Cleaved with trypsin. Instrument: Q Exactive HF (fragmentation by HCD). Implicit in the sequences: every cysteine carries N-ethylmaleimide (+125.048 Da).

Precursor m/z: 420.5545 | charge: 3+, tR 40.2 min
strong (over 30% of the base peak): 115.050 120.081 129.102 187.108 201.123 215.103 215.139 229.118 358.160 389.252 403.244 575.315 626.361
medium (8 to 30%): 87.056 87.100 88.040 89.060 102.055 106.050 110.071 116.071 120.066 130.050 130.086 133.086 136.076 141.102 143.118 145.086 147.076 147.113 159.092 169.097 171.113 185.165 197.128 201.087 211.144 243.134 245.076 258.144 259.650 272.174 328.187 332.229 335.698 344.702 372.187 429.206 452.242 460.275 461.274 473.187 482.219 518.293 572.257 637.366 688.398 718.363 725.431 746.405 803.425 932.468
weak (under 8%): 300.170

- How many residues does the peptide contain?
  10 residues long.

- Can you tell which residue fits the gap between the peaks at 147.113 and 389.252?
  gap=242.139; residue=lysine (K) with a diglycine remnant of ubiquitin; residue mass=242.138

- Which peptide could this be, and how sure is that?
  VDIEDIGEK[GG]K
Confidence in the match: very high

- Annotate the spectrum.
  147.113 (y1), 389.252 (y2), 518.293 (y3), 259.650 (y3++), 575.315 (y4), 688.398 (y5), 344.702 (y5++), 803.425 (y6), 932.468 (y7), 215.103 (b2), 328.187 (b3), 572.257 (b5), 129.102 (y1-H2O), 130.086 (y1-NH3), 335.698 (y5-H2O++), 187.108 (a2), 358.160 (int DIE), 429.206 (int GEK[GG]), 473.187 (int DIED), 88.040 (imm(D)), 102.055 (imm(E))

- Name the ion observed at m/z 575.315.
  The signal at m/z 575.315 corresponds to y4, namely the last 4 residues (GEKK), charge 1+.

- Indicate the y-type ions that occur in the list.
  y1, y2, y3, y4, y5, y6 and y7.

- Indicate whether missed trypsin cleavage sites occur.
  There are none.